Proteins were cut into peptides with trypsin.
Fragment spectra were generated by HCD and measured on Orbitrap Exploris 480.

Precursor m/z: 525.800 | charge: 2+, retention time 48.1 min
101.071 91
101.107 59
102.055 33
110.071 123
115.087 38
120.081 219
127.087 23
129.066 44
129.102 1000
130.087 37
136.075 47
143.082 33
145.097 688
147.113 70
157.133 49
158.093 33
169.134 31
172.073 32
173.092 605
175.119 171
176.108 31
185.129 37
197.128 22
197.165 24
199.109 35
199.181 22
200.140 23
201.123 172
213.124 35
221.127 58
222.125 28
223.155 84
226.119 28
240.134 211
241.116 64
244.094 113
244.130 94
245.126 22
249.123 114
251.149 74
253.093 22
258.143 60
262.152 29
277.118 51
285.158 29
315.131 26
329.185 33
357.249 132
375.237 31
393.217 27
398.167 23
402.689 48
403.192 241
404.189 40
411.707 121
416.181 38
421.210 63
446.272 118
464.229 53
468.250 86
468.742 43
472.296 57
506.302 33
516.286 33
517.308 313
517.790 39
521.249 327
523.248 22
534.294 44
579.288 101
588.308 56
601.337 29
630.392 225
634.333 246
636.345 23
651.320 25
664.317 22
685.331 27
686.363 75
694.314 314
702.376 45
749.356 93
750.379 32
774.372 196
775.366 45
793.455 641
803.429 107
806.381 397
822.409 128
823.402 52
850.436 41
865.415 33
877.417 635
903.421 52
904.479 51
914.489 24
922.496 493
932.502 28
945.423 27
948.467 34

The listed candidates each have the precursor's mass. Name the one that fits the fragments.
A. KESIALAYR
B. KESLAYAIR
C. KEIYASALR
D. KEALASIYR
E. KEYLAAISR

Chosen: E (KEYLAAISR). The matched b and y ions number 4 for A, 4 for B, 7 for C, 5 for D and 11 for E.

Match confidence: 99%
Labelled peaks: 175.119 -> y1 +R, 262.152 -> y2 +S, 375.237 -> y3 +I, 446.272 -> y4 +A, 517.308 -> y5 +A, 630.392 -> y6 +L, 793.455 -> y7 +Y, 922.496 -> y8 +E, 258.143 -> b2 +KE, 421.210 -> b3 +Y, 534.294 -> b4 +L, 158.093 -> y1-NH3, 245.126 -> y2-NH3, 904.479 -> y8-H2O, 240.134 -> b2-H2O, 241.116 -> b2-NH3, 403.192 -> b3-H2O, 516.286 -> b4-H2O, 588.308 -> b5-NH3, 101.107 -> a1, 393.217 -> a3, 102.055 -> imm. E, 136.075 -> imm. Y
Likely also present: TAAGDLGGTMR (2+, m/z 525.26): 173.092 -> b2, 244.130 -> b3, 464.229 -> y4, 521.249 -> y5, 634.333 -> y6, 749.356 -> y7, 806.381 -> y8, 877.417 -> y9